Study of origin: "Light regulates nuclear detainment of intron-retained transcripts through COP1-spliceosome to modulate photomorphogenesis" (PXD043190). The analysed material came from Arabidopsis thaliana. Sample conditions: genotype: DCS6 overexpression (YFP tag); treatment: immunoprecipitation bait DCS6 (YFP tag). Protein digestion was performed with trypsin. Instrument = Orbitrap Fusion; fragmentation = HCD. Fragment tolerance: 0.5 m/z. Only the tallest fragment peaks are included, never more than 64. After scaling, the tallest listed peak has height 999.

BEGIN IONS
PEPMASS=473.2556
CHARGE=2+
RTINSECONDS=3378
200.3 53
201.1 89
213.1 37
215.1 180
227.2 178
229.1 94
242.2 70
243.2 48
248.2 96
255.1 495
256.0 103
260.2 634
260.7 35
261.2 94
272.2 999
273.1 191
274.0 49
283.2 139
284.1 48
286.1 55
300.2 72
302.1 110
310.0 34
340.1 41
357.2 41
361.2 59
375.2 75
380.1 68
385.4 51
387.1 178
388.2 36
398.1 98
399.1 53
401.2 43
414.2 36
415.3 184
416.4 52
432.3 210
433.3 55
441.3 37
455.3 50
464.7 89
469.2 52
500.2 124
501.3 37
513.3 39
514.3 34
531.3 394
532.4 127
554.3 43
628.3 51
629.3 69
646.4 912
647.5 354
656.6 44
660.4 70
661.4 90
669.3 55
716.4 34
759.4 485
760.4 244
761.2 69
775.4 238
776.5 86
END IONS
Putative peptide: WIDVGDLK
Estimated probability: 0.99
Elemental formula: C44H68N10O13 | Calculated monoisotopic mass: 944.4967 Da | Matched intensity: 56% | Cleavages seen: 6 of 7 | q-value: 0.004 | Observed mass: 944.497 Da | Cleavage: one end was not made by the enzyme | Order not shown by the fragments: L7-K8
What each peak is: y2 260.2, a2 272.2, b2 300.2, y3-H2O 357.2, y3 375.2, a3 387.1, y4-H2O 414.2, b3 or y4-NH3 415.3, y4 432.3, y4 isotope 433.3, y5-H2O 513.3, y5 531.3, y5 isotope 532.4, y6-H2O 628.3, y6 646.4, y6 isotope 647.5, y7 759.4, y7 isotope 760.4